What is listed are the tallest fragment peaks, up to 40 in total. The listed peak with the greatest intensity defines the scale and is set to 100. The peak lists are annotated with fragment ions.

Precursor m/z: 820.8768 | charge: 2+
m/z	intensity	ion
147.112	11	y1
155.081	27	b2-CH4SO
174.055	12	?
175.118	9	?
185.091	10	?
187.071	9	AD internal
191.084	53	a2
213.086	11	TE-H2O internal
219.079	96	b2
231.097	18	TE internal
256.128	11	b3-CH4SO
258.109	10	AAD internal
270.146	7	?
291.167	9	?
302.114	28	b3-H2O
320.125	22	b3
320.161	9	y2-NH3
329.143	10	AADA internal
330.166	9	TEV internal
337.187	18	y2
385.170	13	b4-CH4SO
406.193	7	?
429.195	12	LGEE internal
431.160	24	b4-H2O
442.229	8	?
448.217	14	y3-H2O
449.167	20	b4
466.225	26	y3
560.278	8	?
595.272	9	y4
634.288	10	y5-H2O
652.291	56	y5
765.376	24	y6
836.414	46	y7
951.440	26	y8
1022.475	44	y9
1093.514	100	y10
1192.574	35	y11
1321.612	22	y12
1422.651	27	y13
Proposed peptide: M(+15.99)ATEVAADALGEEW(+3.99)K (0.90)
Modifications: oxidation on M1 and oxidation to kynurenine on W14 | Formula: C69H109N17O27S | Precursor mass error: -0.6 ppm | Intensity explained: 92% | Bonds covered: 13 of 14 | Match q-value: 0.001 | Species: Homo sapiens | Observed mass: 1639.739 Da | Stretches of unproven order: M1-A2

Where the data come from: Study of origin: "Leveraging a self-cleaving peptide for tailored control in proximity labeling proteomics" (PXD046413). Sample: Homo sapiens. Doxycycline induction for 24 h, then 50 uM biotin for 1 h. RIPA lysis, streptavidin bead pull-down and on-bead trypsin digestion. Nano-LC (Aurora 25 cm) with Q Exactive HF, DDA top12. The sample: material: cells; extract: streptavidin pull-down of biotinylated proteins. The protease here was trypsin. Instrument for these spectra: Q Exactive HF. Peaks come from MaxQuant's processed lists, in which most multiply charged fragments are given as 1+.